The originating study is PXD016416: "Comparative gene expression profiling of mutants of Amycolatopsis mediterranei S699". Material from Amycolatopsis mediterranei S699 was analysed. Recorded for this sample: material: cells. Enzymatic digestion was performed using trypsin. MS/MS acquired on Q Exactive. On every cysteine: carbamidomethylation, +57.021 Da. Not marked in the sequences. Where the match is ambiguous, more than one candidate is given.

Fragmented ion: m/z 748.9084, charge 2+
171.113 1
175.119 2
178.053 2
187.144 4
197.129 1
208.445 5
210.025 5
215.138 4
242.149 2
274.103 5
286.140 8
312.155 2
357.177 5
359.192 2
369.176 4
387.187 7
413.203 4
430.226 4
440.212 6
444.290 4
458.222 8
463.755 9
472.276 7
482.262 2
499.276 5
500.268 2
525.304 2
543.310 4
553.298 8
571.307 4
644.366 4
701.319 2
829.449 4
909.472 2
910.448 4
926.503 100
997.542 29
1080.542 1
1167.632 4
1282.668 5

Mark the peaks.
926.503 is y9; 997.542 is y10; 463.755 is y9^2; 286.140 is int(DGL); 553.298 is b6-18; 472.276 is a5; 387.187 is b4; 357.177 is int(DGLA); 274.103 is int(TDG); 1282.668 is y13; 499.276 is y10^2; 644.366 is y6; 1167.632 is y12; 543.310 is a6; 571.307 is b6; 369.176 is b4-18; 829.449 is y8; 444.290 is y4; 215.138 is b2; 187.144 is a2; 175.119 is y1; 242.149 is int(GLA); 500.268 is b5; 359.192 is a4; 482.262 is b5-18; 909.472 is y9-17; 312.155 is b3-18; 197.129 is b2-18; 171.113 is int(GL)

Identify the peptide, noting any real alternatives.
LTDGLAPGQAEVVAR
Estimated probability: 0.99

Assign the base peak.
The signal at m/z 926.503 corresponds to y9, namely the last 9 residues (PGQAEVVAR), charge 1+.

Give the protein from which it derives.
MarR family transcriptional regulator (RAM_22815, A0A9R0NYM5), residues 118 to 132.

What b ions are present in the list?
b2, b4, b5 and b6.